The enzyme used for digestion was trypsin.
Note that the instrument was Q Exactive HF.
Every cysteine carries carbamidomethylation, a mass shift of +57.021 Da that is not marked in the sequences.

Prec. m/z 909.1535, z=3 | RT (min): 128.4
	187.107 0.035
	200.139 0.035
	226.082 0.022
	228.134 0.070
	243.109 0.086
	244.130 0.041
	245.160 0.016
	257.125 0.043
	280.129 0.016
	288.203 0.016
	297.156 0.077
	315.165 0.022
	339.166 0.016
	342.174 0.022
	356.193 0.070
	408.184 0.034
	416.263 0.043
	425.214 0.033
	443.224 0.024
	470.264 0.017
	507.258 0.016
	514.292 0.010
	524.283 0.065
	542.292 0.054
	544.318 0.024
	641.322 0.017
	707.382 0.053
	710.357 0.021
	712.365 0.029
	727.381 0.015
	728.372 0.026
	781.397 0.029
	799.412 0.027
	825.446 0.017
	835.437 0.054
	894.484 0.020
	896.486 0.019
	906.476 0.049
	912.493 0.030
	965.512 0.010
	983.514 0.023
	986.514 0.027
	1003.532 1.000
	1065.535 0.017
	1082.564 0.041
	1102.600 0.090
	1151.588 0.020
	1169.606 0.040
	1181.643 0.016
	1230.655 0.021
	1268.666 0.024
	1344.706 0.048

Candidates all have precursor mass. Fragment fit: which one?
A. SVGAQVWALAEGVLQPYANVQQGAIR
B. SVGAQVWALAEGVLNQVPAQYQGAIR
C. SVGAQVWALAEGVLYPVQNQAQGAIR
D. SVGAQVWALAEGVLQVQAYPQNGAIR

Best fit: B
Tally of matched b and y ions: 15 for A, 20 for B, 16 for C and 14 for D.

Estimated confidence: 0.99
Peak annotations:
y9	1003.532
y10	1102.600
internal NQ	243.109
b4-18	297.156
internal QV	228.134
internal LNQ	356.193
b6-18	524.283
b6	542.292
y7	835.437
y6	707.382
y8	906.476
y12	1344.706
y4	416.263
internal GAQ	257.125
b3	244.130
b12	1169.606
b2	187.107
internal QV-28	200.139
b5-18	425.214
b9	912.493
b8-18	781.397
y9-17	986.514
b8	799.412
b7	728.372
y5	544.318
b13	1268.666
b5	443.224
internal NQV	342.174
b4	315.165
y11	1230.655
b7-18	710.357
b9-18	894.484
b12-18	1151.588
y2	288.203
b10-18	965.512